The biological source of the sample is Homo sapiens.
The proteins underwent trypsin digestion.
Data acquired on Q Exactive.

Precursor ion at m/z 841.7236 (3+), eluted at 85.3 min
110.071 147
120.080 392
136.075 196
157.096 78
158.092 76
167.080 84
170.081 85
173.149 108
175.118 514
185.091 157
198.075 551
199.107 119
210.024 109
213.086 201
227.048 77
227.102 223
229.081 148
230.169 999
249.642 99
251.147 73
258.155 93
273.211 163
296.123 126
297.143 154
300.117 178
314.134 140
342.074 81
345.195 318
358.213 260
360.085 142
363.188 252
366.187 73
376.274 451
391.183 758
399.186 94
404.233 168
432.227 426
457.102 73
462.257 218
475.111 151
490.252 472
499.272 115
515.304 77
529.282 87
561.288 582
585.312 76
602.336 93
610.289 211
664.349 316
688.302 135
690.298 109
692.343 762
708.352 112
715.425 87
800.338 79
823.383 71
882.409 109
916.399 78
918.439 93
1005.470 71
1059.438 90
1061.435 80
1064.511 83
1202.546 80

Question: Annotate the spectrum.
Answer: Y immonium = 136.075, y1-NH3 = 158.092, y1 = 175.118, whole tag = 230.169, y4-NH3^2 = 249.642, y4^2 = 258.155, int(PES-H2O) = 296.123, int(SPD) = 300.117, int(PES) = 314.134, b1 = 345.195, y6^2 = 358.213, a2 = 404.233, b2 = 432.227, y4 = 515.304, b3 = 529.282, y5-NH3 = 585.312, y5 = 602.336, y10^2 = 610.289, a4 = 664.349, b4 = 692.343, y6 = 715.425, y16^2 = 916.399, b6 = 918.439, b7 = 1005.470, y10-NH3 = 1202.546

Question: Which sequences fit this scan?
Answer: (tmt)-DSPYPESSPDMEEDLSPSRR 0.99

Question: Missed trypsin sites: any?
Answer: 1, located after R19.

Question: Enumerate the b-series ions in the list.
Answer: b1, b2, b3, b4, b6 and b7.